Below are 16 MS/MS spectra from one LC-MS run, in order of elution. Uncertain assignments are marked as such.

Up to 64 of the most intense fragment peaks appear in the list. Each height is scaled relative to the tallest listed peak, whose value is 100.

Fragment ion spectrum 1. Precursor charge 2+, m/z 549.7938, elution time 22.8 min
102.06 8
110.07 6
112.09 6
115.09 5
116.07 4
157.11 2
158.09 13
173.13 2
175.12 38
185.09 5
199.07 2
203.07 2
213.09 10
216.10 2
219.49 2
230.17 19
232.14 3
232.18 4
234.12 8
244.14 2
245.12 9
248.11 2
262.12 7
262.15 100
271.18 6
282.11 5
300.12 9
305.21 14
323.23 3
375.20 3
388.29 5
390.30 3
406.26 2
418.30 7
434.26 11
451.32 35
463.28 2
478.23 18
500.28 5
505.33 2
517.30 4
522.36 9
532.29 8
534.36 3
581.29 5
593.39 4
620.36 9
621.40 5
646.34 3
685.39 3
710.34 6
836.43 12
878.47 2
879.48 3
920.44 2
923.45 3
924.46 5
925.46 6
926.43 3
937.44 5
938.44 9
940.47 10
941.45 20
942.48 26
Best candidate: [TMTpro]-LSDTDSR at M+1
Probability correct: 95%
Alternative assignments: n/a
Modifications: a TMTpro tag on the N-terminus
Theoretical neutral mass: 1096.5685 Da
Species: Arabidopsis thaliana
Measured neutral mass: 1097.573 Da (M+1 peak)
Order not fixed by the main ion series: T4-D5
Annotation: 112.09 -> imm R-NH3; 157.11 -> y(1)-H2O; 158.09 -> y(1)-NH3; 175.12 -> y(1); 244.14 -> y(2)-H2O; 245.12 -> y(2)-NH3; 262.15 -> y(2); 305.21 -> cleaved tag; 390.30 -> a(1); 418.30 -> b(1); 478.23 -> y(4); 505.33 -> b(2); 620.36 -> b(3); 836.43 -> b(5)

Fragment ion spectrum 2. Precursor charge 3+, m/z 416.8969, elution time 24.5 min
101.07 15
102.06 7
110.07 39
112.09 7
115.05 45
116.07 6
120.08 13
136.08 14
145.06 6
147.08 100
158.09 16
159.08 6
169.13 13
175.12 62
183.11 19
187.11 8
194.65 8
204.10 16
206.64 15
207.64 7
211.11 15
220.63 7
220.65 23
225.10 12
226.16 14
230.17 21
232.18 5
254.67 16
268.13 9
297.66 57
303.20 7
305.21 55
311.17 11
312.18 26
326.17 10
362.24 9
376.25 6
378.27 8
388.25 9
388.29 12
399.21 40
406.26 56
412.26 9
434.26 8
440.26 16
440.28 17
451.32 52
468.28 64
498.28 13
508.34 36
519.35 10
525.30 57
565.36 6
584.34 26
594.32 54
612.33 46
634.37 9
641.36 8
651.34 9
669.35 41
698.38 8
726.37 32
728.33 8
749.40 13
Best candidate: [TMTpro]-TIDDVSHR at M+2
Probability correct: 99%
Alternative assignments: n/a
Modifications: a TMTpro tag on the N-terminus
Theoretical neutral mass: 1245.6638 Da
Measured neutral mass: 1247.669 Da (M+2 peak)
Order not fixed by the main ion series: none
Annotation: 110.07 -> imm H; 112.09 -> imm R-NH3; 158.09 -> y(1)-NH3; 175.12 -> y(1); 305.21 -> cleaved tag; 312.18 -> y(2); 378.27 -> a(1); 399.21 -> y(3); 406.26 -> b(1); 498.28 -> y(4); 519.35 -> b(2); 634.37 -> b(3); 728.33 -> y(6); 749.40 -> b(4)

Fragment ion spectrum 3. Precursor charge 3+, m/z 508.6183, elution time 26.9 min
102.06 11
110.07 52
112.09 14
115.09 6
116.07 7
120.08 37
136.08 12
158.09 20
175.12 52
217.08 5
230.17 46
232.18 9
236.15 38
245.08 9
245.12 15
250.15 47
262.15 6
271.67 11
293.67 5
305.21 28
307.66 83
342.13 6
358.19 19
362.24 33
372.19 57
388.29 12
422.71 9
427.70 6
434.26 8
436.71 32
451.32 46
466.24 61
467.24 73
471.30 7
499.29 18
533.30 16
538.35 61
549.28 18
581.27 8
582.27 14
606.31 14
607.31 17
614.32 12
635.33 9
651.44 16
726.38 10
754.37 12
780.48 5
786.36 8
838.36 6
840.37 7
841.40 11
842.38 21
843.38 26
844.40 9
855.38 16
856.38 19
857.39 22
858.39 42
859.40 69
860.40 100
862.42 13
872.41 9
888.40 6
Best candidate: [TMTpro]-GHDEEISK[TMTpro] at M+1
Probability correct: 99%
Alternative assignments: n/a
Modifications: a TMTpro tag on the N-terminus and a TMTpro tag on K8
Theoretical neutral mass: 1521.8284 Da
Measured neutral mass: 1522.833 Da (M+1 peak)
Order not fixed by the main ion series: none
Annotation: 102.06 -> imm E; 110.07 -> imm H; 250.15 -> b(2)++; 305.21 -> cleaved tag; 307.66 -> b(3)++; 362.24 -> b(1); 372.19 -> b(4)++; 427.70 -> b(5)-H2O++; 436.71 -> b(5)++; 451.32 -> y(1); 471.30 -> a(2); 499.29 -> b(2); 538.35 -> y(2); 614.32 -> b(3); 651.44 -> y(3); 780.48 -> y(4); 872.41 -> b(5)

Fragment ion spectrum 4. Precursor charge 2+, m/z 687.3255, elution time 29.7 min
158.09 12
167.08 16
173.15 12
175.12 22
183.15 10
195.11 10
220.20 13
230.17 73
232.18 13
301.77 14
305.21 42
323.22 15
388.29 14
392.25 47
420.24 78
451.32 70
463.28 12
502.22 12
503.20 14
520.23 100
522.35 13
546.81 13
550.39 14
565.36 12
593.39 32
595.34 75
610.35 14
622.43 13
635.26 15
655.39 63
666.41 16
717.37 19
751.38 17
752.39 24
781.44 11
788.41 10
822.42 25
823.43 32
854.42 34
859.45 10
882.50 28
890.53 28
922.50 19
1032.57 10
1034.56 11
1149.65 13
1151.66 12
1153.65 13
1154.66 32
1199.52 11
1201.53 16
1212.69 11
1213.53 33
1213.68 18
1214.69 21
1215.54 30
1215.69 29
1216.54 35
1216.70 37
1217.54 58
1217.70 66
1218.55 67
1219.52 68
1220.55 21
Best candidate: [TMTpro]-SAFEDQC[Carbamidomethyl]GR
Probability correct: 99%
Alternative assignments: n/a
Modifications: a TMTpro tag on the N-terminus and carbamidomethylation on C7
Theoretical neutral mass: 1372.6366 Da
Measured neutral mass: 1372.636 Da
Order not fixed by the main ion series: Q6-G8
Annotation: 158.09 -> y(1)-NH3; 175.12 -> y(1); 305.21 -> cleaved tag; 392.25 -> b(1); 463.28 -> b(2); 502.22 -> y(4)-H2O; 503.20 -> y(4)-NH3; 520.23 -> y(4); 610.35 -> b(3); 635.26 -> y(5); 854.42 -> b(5)

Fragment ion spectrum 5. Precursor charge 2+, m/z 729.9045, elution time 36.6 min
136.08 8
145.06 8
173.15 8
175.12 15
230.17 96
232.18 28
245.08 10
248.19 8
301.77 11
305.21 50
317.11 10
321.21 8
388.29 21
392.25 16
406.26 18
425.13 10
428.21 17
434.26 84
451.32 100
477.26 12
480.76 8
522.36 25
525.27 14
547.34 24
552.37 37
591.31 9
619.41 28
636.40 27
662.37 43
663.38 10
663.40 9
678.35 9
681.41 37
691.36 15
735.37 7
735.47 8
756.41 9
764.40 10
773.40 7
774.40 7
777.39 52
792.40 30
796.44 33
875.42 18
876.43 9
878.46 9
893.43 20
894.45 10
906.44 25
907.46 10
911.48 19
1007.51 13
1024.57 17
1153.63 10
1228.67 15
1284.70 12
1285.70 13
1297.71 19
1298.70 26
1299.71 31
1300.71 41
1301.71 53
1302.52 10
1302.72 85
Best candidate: [TMTpro]-EIDDETK[TMTpro] at M+1
Probability correct: 99%
Alternative assignments: n/a
Modifications: a TMTpro tag on the N-terminus and a TMTpro tag on K7
Theoretical neutral mass: 1456.7906 Da
Measured neutral mass: 1457.794 Da (M+1 peak)
Order not fixed by the main ion series: none
Annotation: 305.21 -> cleaved tag; 406.26 -> a(1); 434.26 -> b(1); 451.32 -> y(1); 547.34 -> b(2); 552.37 -> y(2); 662.37 -> b(3); 663.40 -> y(3)-H2O; 681.41 -> y(3); 777.39 -> b(4); 796.44 -> y(4); 906.44 -> b(5)

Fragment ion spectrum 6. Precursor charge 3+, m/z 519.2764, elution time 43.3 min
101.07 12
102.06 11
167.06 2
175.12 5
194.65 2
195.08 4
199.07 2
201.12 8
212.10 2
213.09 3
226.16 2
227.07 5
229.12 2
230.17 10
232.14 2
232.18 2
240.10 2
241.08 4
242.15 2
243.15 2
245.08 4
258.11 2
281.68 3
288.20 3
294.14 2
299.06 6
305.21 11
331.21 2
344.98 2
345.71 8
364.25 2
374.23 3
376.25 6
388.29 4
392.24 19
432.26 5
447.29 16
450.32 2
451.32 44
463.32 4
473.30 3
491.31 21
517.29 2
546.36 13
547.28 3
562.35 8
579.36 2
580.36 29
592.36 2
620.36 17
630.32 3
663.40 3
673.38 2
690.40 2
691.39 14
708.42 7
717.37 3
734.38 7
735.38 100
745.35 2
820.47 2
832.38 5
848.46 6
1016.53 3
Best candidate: [TMTpro]-AAVLSDM[Oxidation]DTVGR at M+1
Probability correct: 90%
Alternative assignments: n/a
Modifications: a TMTpro tag on the N-terminus and oxidation on M7
Theoretical neutral mass: 1553.8044 Da
Measured neutral mass: 1554.807 Da (M+1 peak)
Order not fixed by the main ion series: L4-M7
Annotation: 175.12 -> y(1); 232.14 -> y(2); 305.21 -> cleaved tag; 331.21 -> y(3); 376.25 -> b(1); 432.26 -> y(4); 447.29 -> b(2); 546.36 -> b(3); 547.28 -> y(5); 630.32 -> y(6)-CH4SO; 745.35 -> y(7)-CH4SO; 832.38 -> y(8)-CH4SO

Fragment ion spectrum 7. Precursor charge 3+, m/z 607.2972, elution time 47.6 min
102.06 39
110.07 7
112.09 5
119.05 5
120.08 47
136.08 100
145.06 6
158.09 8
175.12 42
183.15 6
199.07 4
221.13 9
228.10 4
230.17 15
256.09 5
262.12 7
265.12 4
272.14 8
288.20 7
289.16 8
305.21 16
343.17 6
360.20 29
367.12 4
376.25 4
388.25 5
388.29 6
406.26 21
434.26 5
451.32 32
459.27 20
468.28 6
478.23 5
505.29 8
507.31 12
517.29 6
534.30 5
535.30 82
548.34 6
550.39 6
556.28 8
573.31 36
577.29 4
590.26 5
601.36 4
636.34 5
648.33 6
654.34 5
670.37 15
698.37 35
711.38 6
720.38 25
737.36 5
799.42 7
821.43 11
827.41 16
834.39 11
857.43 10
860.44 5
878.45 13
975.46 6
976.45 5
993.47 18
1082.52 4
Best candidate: [TMTpro]-TEYEN[Deamidated]GTFNVANR
Probability correct: 99%
Alternative assignments: n/a
Modifications: a TMTpro tag on the N-terminus and deamidation on N5
Theoretical neutral mass: 1818.8709 Da
Measured neutral mass: 1818.870 Da
Order not fixed by the main ion series: none
Annotation: 102.06 -> imm E; 112.09 -> imm R-NH3; 120.08 -> imm F; 136.08 -> imm Y; 158.09 -> y(1)-NH3; 175.12 -> y(1); 262.12 -> internal FN; 272.14 -> y(2)-NH3; 289.16 -> y(2); 305.21 -> cleaved tag; 343.17 -> y(3)-NH3; 360.20 -> y(3); 406.26 -> b(1); 459.27 -> y(4); 507.31 -> a(2); 517.29 -> b(2)-H2O; 535.30 -> b(2); 556.28 -> y(5)-NH3; 573.31 -> y(5); 670.37 -> a(3); 698.37 -> b(3); 720.38 -> y(6); 799.42 -> a(4); 821.43 -> y(7); 827.41 -> b(4); 860.44 -> y(8)-H2O; 878.45 -> y(8); 975.46 -> y(9)-H2O; 976.45 -> y(9)-NH3; 993.47 -> y(9)

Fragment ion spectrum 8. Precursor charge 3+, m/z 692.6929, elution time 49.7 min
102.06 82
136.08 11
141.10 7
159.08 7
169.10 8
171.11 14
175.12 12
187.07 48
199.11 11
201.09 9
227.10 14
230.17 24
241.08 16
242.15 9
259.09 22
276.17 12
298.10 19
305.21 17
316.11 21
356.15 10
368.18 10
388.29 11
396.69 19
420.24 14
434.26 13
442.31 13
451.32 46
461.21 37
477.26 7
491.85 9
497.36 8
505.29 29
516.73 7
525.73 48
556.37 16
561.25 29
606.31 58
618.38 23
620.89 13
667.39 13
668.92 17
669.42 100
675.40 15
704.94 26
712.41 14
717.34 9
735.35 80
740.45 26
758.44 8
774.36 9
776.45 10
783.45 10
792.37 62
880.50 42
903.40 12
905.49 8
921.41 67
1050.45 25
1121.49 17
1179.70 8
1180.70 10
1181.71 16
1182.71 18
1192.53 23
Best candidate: [TMTpro]-EAIGTEEC[Carbamidomethyl]PASSIHLR at M+2
Probability correct: 90%
Alternative assignments: n/a
Modifications: a TMTpro tag on the N-terminus and carbamidomethylation on C8
Theoretical neutral mass: 2073.0485 Da
Measured neutral mass: 2075.057 Da (M+2 peak)
Order not fixed by the main ion series: E7-C8, S11-L15
Annotation: 102.06 -> imm E; 175.12 -> y(1); 305.21 -> cleaved tag; 434.26 -> b(1); 505.29 -> b(2); 618.38 -> b(3); 675.40 -> b(4); 712.41 -> y(6); 758.44 -> b(5)-H2O; 776.45 -> b(5); 783.45 -> y(7); 880.50 -> y(8); 905.49 -> b(6)

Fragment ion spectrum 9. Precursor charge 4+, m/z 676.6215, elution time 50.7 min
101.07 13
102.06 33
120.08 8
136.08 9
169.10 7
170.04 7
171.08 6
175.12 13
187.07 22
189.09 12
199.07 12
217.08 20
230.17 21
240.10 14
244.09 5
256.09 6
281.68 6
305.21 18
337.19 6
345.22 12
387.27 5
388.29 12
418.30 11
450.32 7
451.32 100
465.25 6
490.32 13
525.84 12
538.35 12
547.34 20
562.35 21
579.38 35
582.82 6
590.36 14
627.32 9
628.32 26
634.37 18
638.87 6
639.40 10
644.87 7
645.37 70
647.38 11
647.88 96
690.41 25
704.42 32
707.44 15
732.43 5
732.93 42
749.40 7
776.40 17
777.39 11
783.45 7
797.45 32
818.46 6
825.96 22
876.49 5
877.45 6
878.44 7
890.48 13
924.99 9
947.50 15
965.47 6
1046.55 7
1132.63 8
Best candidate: [TMTpro]-K[TMTpro]LEAEDLGEGESEQQK[TMTpro] at M+1
Probability correct: 99%
Alternative assignments: n/a
Modifications: a TMTpro tag on the N-terminus, a TMTpro tag on K1 and a TMTpro tag on K16
Theoretical neutral mass: 2701.4592 Da
Measured neutral mass: 2702.457 Da (M+1 peak)
Order not fixed by the main ion series: K1-E3, S12-E13
Annotation: 101.07 -> imm Q; 102.06 -> imm E; 187.07 -> internal GE; 189.09 -> internal ES-CO; 199.07 -> internal ES-H2O; 217.08 -> internal ES; 244.09 -> internal GEG; 281.68 -> y(2)-NH3++; 305.21 -> cleaved tag; 451.32 -> y(1); 490.32 -> b(3)++; 525.84 -> b(4)++; 562.35 -> y(2)-NH3; 579.38 -> y(2); 590.36 -> b(5)++; 638.87 -> b(6)-H2O++; 647.88 -> b(6)++; 690.41 -> y(3)-NH3; 704.42 -> b(7)++; 707.44 -> y(3); 732.93 -> b(8)++; 797.45 -> b(9)++; 818.46 -> y(4)-H2O; 825.96 -> b(10)++; 890.48 -> b(11)++; 924.99 -> b(12)-H2O++

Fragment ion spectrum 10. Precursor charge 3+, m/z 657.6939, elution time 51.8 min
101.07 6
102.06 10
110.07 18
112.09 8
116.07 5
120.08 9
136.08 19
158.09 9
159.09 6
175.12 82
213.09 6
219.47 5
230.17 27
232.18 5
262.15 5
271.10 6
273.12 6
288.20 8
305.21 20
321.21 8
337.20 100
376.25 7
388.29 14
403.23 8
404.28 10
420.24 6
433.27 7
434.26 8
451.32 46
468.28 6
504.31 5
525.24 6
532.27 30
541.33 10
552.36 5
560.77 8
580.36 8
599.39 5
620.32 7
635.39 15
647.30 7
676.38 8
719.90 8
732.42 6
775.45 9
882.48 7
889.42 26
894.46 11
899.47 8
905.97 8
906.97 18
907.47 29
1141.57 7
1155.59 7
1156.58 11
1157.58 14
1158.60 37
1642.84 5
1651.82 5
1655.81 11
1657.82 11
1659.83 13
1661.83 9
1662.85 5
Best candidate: [TMTpro]-QK[TMTpro]TDLEDELDR at M+1
Probability correct: 99%
Alternative assignments: n/a
Modifications: a TMTpro tag on the N-terminus and a TMTpro tag on K2
Theoretical neutral mass: 1969.0613 Da
Measured neutral mass: 1970.060 Da (M+1 peak)
Order not fixed by the main ion series: K2-D4, L5-E6, L9-D10
Annotation: 101.07 -> imm Q; 102.06 -> imm E; 112.09 -> imm R-NH3; 158.09 -> y(1)-NH3; 175.12 -> y(1); 273.12 -> y(2)-NH3; 305.21 -> cleaved tag; 403.23 -> y(3); 433.27 -> b(1); 532.27 -> y(4); 541.33 -> b(4)++; 647.30 -> y(5); 719.90 -> b(7)++; 889.42 -> y(7)

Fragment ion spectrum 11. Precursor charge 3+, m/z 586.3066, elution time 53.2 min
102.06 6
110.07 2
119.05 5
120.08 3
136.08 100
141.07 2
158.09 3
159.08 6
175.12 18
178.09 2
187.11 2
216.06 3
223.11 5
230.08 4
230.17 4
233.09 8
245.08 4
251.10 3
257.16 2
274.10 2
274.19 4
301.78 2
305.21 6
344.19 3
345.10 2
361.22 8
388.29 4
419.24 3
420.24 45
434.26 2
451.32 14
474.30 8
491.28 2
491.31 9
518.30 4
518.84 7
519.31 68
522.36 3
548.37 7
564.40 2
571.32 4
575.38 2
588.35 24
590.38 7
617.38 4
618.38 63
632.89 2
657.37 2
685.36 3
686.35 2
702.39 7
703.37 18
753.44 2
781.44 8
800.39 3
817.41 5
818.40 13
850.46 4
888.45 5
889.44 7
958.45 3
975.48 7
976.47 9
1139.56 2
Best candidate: [TMTpro]-DVVYSADN[Deamidated]NLSVR
Probability correct: 99%
Alternative assignments: n/a
Modifications: a TMTpro tag on the N-terminus and deamidation on N8
Theoretical neutral mass: 1755.8964 Da
Measured neutral mass: 1755.898 Da
Order not fixed by the main ion series: none
Annotation: 136.08 -> imm Y; 141.07 -> internal SA-H2O; 158.09 -> y(1)-NH3; 159.08 -> internal SA; 175.12 -> y(1); 187.11 -> internal SV; 223.11 -> internal YS-CO; 230.08 -> internal N[Deamidated]N; 233.09 -> internal YS-H2O; 251.10 -> internal YS; 257.16 -> y(2)-NH3; 274.10 -> internal SAD; 274.19 -> y(2); 305.21 -> cleaved tag; 344.19 -> y(3)-NH3; 345.10 -> internal DN[Deamidated]N; 361.22 -> y(3); 420.24 -> b(1); 474.30 -> y(4); 491.31 -> a(2); 519.31 -> b(2); 571.32 -> y(5)-NH3; 588.35 -> y(5); 590.38 -> a(3); 618.38 -> b(3); 685.36 -> y(6)-H2O; 686.35 -> y(6)-NH3; 703.37 -> y(6); 753.44 -> a(4); 781.44 -> b(4); 800.39 -> y(7)-H2O; 818.40 -> y(7); 850.46 -> b(5)-H2O; 889.44 -> y(8); 958.45 -> y(9)-H2O; 976.47 -> y(9)

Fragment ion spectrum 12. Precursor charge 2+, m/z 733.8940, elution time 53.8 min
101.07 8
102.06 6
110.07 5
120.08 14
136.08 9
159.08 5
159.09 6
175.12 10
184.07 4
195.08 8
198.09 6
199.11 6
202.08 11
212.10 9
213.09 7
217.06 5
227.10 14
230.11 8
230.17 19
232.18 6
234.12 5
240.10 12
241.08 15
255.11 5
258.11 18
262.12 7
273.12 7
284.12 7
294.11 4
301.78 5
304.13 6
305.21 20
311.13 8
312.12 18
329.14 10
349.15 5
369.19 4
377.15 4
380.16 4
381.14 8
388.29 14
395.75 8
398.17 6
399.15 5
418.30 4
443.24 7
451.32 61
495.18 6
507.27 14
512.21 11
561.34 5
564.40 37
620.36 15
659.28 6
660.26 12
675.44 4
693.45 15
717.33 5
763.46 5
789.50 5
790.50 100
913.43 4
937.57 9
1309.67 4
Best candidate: QEASNFPELK[TMTpro]
Probability correct: 99%
Alternative assignments: n/a
Modifications: a TMTpro tag on K10
Theoretical neutral mass: 1465.7737 Da
Measured neutral mass: 1465.773 Da
Order not fixed by the main ion series: Q1-E2, S4-N5
Annotation: 101.07 -> a(1); 102.06 -> imm E; 120.08 -> imm F; 159.08 -> internal AS; 184.07 -> internal SN-H2O; 199.11 -> internal PE-CO; 202.08 -> internal SN; 227.10 -> internal PE; 230.11 -> a(2); 234.12 -> internal NF-CO; 240.10 -> b(2)-H2O; 241.08 -> b(2)-NH3; 255.11 -> internal ASN-H2O; 258.11 -> b(2); 262.12 -> internal NF; 273.12 -> internal ASN; 305.21 -> cleaved tag; 311.13 -> b(3)-H2O; 312.12 -> b(3)-NH3; 329.14 -> b(3); 349.15 -> internal SNF; 398.17 -> b(4)-H2O; 399.15 -> b(4)-NH3; 451.32 -> y(1); 512.21 -> b(5)-H2O; 564.40 -> y(2); 659.28 -> b(6)-H2O; 660.26 -> b(6)-NH3; 675.44 -> y(3)-H2O; 693.45 -> y(3); 790.50 -> y(4); 937.57 -> y(5)

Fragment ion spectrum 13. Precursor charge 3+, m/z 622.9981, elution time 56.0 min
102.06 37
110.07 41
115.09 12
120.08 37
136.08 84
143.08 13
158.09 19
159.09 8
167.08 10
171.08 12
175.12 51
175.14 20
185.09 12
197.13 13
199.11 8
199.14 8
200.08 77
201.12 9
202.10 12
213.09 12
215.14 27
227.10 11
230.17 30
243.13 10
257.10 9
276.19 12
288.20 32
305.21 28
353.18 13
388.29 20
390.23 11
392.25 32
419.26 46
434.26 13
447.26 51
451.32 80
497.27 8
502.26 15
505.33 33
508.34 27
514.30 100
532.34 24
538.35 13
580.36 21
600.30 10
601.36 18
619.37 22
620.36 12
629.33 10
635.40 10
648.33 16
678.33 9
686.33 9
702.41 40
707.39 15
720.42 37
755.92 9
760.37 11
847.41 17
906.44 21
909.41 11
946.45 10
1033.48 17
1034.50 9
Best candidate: [TMTpro]-NLSTISSTEDPELR at M+1
Probability correct: 99%
Alternative assignments: n/a
Modifications: a TMTpro tag on the N-terminus
Theoretical neutral mass: 1864.9703 Da
Measured neutral mass: 1865.972 Da (M+1 peak)
Order not fixed by the main ion series: S7-E9, P11-E12
Annotation: 102.06 -> imm E; 158.09 -> y(1)-NH3; 175.12 -> y(1); 288.20 -> y(2); 305.21 -> cleaved tag; 419.26 -> b(1); 497.27 -> y(4)-NH3; 514.30 -> y(4); 532.34 -> b(2); 601.36 -> b(3)-H2O; 619.37 -> b(3); 629.33 -> y(5); 702.41 -> b(4)-H2O; 720.42 -> b(4); 946.45 -> y(8); 1033.48 -> y(9)

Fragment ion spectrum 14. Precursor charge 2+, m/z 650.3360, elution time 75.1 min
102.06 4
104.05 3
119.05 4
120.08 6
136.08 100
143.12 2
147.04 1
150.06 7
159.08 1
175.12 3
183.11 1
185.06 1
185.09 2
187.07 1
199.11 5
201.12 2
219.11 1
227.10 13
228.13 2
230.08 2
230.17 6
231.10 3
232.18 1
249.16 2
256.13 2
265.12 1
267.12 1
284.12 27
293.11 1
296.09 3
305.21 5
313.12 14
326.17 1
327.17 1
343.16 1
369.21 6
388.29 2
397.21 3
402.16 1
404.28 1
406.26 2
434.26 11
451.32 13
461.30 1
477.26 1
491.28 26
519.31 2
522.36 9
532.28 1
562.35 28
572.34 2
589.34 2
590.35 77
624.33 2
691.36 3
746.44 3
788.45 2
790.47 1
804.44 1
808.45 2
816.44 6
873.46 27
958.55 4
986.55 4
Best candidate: [TMTpro]-EGVPEGLYM at M+1
Probability correct: 99%
Alternative assignments: n/a
Modifications: a TMTpro tag on the N-terminus
Theoretical neutral mass: 1297.6549 Da
Measured neutral mass: 1298.657 Da (M+1 peak)
Order not fixed by the main ion series: P4-E5
Annotation: 102.06 -> imm E; 104.05 -> imm M; 136.08 -> imm Y; 150.06 -> y(1); 159.08 -> internal EG-CO; 187.07 -> internal EG; 199.11 -> internal PE-CO; 227.10 -> internal PE; 284.12 -> internal PEG; 305.21 -> cleaved tag; 313.12 -> y(2); 326.17 -> internal VPE; 397.21 -> internal PEGL; 406.26 -> a(1); 434.26 -> b(1); 491.28 -> b(2); 562.35 -> a(3); 572.34 -> b(3)-H2O; 590.35 -> b(3); 788.45 -> a(5); 816.44 -> b(5); 873.46 -> b(6); 958.55 -> a(7); 986.55 -> b(7)

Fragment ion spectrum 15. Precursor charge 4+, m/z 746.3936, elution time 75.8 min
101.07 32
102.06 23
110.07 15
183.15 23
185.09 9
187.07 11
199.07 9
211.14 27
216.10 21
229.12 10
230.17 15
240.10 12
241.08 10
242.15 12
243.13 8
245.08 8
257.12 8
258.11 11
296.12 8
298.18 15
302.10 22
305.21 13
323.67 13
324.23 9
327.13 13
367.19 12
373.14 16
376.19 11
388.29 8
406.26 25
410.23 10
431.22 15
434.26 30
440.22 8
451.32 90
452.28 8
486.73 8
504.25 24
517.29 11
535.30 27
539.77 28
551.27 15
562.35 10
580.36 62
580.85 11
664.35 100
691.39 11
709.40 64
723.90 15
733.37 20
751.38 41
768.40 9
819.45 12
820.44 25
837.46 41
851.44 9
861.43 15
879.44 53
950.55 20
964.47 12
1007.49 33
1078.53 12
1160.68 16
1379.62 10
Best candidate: [TMTpro]-ETESQQAGEDLLESPLLQEEK[TMTpro] at M+1
Probability correct: 99%
Alternative assignments: n/a
Modifications: a TMTpro tag on the N-terminus and a TMTpro tag on K21
Theoretical neutral mass: 2980.5374 Da
Measured neutral mass: 2981.545 Da (M+1 peak)
Order not fixed by the main ion series: G8-D10, L11-S14, P15-L16
Annotation: 101.07 -> imm Q; 102.06 -> imm E; 183.15 -> internal PL-CO; 185.09 -> internal SP; 187.07 -> internal GE; 211.14 -> internal PL; 216.10 -> internal SQ; 229.12 -> internal DL; 240.10 -> internal QE-H2O; 242.15 -> internal LQ; 243.13 -> internal LE; 245.08 -> internal ED; 257.12 -> internal QQ; 258.11 -> internal QE; 298.18 -> internal SPL; 302.10 -> internal GED; 305.21 -> cleaved tag; 324.23 -> internal PLL; 373.14 -> internal AGED; 406.26 -> a(1); 410.23 -> y(4)-H2O++; 434.26 -> b(1); 451.32 -> y(1); 452.28 -> internal PLLQ; 517.29 -> b(2)-H2O; 535.30 -> b(2); 562.35 -> y(2)-H2O; 580.36 -> y(2); 580.85 -> y(7)++; 664.35 -> b(3); 691.39 -> y(3)-H2O; 709.40 -> y(3); 733.37 -> b(4)-H2O; 751.38 -> b(4); 819.45 -> y(4)-H2O; 820.44 -> y(4)-NH3; 837.46 -> y(4); 851.44 -> a(5); 861.43 -> b(5)-H2O; 879.44 -> b(5); 950.55 -> y(5); 1007.49 -> b(6); 1078.53 -> b(7); 1160.68 -> y(7); 1379.62 -> b(10)

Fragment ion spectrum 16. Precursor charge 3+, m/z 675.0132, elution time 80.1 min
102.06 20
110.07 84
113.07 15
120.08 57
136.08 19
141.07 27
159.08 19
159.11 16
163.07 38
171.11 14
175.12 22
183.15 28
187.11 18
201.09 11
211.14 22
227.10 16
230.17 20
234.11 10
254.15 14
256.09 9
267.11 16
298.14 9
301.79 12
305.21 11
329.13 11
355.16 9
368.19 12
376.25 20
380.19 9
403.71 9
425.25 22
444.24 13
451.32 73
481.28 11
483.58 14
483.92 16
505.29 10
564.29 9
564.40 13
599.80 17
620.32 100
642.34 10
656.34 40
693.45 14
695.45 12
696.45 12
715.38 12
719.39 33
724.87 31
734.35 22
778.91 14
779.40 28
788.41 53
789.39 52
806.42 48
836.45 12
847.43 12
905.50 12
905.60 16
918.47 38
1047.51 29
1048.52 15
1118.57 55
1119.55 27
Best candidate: unknown
Measured neutral mass: 2022.018 Da

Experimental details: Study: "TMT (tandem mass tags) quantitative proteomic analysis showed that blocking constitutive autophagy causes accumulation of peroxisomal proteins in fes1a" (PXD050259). Sampled organism(s): Arabidopsis thaliana. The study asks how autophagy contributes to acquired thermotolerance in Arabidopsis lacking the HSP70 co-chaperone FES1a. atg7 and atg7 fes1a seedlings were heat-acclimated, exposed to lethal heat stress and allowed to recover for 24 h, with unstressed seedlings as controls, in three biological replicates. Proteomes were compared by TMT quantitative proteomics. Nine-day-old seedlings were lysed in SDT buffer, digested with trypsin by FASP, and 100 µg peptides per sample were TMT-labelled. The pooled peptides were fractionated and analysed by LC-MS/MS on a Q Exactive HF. Sample conditions: material: seedlings; medium: MS solid medium. Enzymatic digestion was performed using trypsin. Setup: Q Exactive HF, HCD.